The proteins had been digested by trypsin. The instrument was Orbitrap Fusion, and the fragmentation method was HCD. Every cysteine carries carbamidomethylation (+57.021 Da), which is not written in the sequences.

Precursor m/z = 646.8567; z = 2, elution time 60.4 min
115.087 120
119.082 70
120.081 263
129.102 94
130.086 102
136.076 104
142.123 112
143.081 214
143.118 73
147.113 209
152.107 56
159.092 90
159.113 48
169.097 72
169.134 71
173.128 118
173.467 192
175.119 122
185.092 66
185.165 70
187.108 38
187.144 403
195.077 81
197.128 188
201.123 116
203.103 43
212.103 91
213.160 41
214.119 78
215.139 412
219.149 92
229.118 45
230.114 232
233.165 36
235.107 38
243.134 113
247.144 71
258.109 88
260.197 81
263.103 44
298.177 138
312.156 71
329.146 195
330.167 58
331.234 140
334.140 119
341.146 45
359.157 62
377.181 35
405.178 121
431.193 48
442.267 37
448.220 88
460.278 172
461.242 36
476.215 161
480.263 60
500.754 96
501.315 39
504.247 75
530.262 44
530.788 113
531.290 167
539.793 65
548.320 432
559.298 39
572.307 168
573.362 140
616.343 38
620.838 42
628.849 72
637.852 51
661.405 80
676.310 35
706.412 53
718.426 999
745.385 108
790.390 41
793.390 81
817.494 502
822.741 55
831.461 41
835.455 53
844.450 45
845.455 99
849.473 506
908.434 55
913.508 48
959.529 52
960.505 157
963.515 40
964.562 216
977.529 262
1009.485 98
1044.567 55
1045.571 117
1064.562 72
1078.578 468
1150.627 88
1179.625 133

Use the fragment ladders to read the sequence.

Neutral precursor mass: 1291.699 Da, from m/z 646.8567 at charge 2+.

Take water plus a proton (19.018) as the start and read the y series from the C-terminus:
y1 175.119: +156.101 = R
y ion 548.320: +373.201 = residues not identified by this step
y ion 661.405: +113.085 = L/I
y ion 718.426: +57.021 = G
y ion 817.494: +99.068 = V
y ion 964.562: +147.068 = F
y ion 1150.627: +186.065 = a gap consistent with W, or A + D, or E + G
What remains between the final y ion and the whole peptide (MH+)? 142.08 = possibly A + A

Start at 1.007 (a proton) and follow the b series from the N-terminus:
b2 143.081: +142.074 = possibly A + A
b3 214.119: +71.038 = A
b4 329.146: +115.027 = D
b5 476.215: +147.069 = F
b ion 745.385: +269.170 = a gap consistent with L/I + R

The steps fix <gap 142.074>ADFVGL<gap 373.201>R, where a mass stands for residues that they leave open. L is written for L/I.

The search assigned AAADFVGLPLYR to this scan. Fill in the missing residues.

The gap of 142.074 is AA, calculated 142.074.
The gap of 373.201 is PLY, calculated 373.200.
Calculated mass 1291.692 Da; observed 1291.699 Da.

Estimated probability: 0.99
Peak assignments: a2 = 115.087, Imm-F = 120.081, Imm-Y = 136.076, b2 = 143.081, y1 = 175.119, b3 = 214.119, int(AAD) = 258.109, b4 = 329.146, int(ADF) = 334.140, int(AADF) = 405.178, a5 = 448.220, b5 = 476.215, y4-NH3 = 531.290, y4 = 548.320, parent-H2O++ = 637.852, y5 = 661.405, y6 = 718.426, b8 = 745.385, y7 = 817.494, y8 = 964.562, y10 = 1150.627